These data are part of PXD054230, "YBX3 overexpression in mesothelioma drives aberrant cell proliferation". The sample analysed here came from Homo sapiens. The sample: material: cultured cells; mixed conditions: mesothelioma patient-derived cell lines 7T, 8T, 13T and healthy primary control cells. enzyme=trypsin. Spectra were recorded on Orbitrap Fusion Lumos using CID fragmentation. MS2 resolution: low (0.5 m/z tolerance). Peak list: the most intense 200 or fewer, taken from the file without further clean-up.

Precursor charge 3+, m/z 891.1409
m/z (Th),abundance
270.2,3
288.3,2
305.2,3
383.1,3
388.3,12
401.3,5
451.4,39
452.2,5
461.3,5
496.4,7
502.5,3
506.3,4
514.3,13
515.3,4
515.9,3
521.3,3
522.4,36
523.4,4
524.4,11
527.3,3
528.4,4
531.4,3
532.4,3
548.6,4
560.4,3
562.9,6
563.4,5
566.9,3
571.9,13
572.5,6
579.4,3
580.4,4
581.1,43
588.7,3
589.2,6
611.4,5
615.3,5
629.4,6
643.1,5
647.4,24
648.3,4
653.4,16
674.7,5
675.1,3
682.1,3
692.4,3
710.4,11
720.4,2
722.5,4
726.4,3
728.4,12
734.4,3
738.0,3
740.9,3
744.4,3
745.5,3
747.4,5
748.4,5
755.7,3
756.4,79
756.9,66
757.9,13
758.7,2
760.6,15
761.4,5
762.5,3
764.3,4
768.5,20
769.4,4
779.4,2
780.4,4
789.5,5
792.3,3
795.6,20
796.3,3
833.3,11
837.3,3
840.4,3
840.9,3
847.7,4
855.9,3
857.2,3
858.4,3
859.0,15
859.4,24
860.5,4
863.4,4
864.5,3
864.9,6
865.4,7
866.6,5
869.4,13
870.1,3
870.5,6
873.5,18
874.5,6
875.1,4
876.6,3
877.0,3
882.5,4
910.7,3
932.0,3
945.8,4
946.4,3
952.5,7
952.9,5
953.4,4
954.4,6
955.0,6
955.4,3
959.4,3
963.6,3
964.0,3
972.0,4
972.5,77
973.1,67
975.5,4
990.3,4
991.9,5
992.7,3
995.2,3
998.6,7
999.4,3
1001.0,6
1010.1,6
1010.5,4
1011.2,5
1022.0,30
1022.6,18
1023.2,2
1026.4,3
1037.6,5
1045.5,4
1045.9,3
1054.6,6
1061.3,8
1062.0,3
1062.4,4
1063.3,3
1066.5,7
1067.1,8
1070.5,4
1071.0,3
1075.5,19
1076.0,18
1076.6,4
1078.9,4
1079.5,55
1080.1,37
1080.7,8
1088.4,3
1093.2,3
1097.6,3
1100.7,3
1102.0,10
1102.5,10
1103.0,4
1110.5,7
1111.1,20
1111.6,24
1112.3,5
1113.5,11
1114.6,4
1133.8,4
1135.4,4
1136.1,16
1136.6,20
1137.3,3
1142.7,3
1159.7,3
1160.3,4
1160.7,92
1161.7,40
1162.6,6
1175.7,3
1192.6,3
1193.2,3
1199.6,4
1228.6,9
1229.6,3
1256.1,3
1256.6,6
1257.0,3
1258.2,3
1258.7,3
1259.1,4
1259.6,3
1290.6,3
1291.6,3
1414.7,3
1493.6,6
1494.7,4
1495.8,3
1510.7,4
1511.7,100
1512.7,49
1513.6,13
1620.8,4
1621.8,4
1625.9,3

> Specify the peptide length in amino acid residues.
The peptide is 18 residues long.

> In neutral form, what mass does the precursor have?
2670.401 Da [(m/z − 1.00728) × 3].

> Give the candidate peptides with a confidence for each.
SSILLDVK(tmtpro)PWDDETDMAK(tmtpro) - high

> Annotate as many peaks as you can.
1511.7: y10, 1160.7: b8, 756.4: y10++, 972.5: y11++, 1079.5: y13++, 1512.7: y10 isotope, 581.1: b8++, 1161.7: b8 isotope, 451.4: y1, 522.4: y2, 1022.0: y12++, 1136.6: y14++, 795.6: y15+++, 1111.1: b17++, 768.5: y4, 1075.5: b16++, 653.4: y3, 514.3: b5, 869.4: y5, 728.4: b7, 1113.5: y7, 710.4: b7-H2O, 833.3: y16+++, 1102.5: b17-NH3++ or b17-H2O++, 1228.6: y8, 401.3: b4, 452.2: y1 isotope, 523.4: y2 isotope, 515.3: b5 isotope, 769.4: y4 isotope, 1114.6: y7 isotope, 1229.6: y8 isotope, 1414.7: y9, 288.3: b3

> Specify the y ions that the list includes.
y1, y2, y3, y4, y5, y7, y8, y9, y10, y11, y12, y13, y14, y15 and y16.